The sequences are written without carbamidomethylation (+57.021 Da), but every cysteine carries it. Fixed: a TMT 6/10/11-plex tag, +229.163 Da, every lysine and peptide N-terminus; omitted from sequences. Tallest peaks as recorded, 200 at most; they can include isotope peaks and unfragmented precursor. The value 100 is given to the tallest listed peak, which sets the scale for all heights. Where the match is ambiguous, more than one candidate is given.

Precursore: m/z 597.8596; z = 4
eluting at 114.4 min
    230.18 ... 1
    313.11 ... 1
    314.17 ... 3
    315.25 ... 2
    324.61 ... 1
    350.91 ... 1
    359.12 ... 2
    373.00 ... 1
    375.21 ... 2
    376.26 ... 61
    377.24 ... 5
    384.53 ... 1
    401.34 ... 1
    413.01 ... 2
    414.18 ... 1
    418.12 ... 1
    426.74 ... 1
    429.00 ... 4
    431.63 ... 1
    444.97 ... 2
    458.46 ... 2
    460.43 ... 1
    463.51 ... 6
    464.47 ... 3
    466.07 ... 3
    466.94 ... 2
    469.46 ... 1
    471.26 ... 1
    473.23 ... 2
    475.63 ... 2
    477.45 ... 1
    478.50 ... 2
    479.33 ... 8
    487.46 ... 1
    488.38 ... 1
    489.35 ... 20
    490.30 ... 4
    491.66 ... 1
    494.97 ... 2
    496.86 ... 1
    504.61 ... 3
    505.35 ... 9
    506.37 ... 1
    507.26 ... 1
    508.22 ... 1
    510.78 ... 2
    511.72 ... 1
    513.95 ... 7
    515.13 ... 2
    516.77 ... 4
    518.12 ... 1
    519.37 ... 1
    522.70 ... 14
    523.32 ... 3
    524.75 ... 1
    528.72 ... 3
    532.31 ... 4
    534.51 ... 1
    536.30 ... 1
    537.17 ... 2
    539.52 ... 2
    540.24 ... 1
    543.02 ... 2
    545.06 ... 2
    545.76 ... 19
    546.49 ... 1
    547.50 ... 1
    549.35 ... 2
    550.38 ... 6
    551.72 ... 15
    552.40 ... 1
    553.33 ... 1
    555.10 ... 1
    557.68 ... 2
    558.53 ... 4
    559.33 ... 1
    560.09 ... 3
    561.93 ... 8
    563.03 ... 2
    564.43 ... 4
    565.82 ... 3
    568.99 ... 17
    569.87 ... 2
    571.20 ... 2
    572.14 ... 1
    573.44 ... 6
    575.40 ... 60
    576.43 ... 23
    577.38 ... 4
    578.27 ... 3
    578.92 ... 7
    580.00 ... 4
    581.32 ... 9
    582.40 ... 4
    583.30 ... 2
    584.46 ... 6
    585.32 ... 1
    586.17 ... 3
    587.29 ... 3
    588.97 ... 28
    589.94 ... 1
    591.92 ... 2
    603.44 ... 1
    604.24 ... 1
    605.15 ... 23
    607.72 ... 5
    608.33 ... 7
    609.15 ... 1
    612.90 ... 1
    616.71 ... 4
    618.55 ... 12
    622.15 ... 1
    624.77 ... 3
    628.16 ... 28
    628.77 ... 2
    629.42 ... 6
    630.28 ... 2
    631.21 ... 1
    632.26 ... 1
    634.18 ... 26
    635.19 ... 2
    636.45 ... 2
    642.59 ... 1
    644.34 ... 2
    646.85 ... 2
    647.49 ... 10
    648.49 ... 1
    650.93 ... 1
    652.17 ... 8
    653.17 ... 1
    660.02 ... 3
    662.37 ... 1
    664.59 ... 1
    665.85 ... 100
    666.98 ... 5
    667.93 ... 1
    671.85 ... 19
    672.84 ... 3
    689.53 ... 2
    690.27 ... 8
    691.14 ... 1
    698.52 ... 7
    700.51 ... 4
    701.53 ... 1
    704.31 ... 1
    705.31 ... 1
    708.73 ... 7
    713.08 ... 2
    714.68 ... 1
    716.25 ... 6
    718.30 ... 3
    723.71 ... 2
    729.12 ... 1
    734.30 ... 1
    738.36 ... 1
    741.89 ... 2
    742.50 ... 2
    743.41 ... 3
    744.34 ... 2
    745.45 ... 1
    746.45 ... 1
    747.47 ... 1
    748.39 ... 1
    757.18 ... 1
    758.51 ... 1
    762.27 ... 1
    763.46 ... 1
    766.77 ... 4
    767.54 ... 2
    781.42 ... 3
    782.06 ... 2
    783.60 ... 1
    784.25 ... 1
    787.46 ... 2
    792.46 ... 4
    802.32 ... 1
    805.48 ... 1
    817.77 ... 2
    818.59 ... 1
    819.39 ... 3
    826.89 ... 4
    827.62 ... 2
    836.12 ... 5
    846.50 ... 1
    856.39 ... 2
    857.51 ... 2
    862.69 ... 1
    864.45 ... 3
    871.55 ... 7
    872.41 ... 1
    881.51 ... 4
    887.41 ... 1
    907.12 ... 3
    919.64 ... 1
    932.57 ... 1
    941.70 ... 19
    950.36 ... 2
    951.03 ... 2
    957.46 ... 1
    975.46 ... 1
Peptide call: EKPLPVICSTSAASLK, probability 99%
Intensity explained: 18%; Cleavages seen: 5 of 15; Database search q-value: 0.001; Protein's organism: Homo sapiens; Observed mass: 2387.409 Da
Labelled peaks: 376.26 (y(1)), 489.35 (y(2)), 647.49 (y(4)), 634.18 (y(10)^2), 561.93 (b(6)^2), 618.55 (b(7)^2), 941.70 (b(14)-18^2), 377.24 (y(1) iso1), 490.30 (y(2) iso1), 648.49 (y(4) iso1)

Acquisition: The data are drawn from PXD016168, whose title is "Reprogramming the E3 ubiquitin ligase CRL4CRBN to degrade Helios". The analysed material came from Homo sapiens. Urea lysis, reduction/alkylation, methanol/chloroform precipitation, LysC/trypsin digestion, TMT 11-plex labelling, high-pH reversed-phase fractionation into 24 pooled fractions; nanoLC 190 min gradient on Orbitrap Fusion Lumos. Conditions of this sample: run type: fraction series; strain: Jurkat; material: cells; health: T-cell acute lymphoblastic leukemia cell line; time: 4 hours; tmt channels: vehicle (DMSO) x3, ALV1 1 µM, ALV2 1 µM; fraction: 1. Proteins were digested with trypsin. Instrument used: Orbitrap Fusion Lumos. Fragmentation used: CID. Fragments were measured at unit resolution, so match them within 0.5 m/z.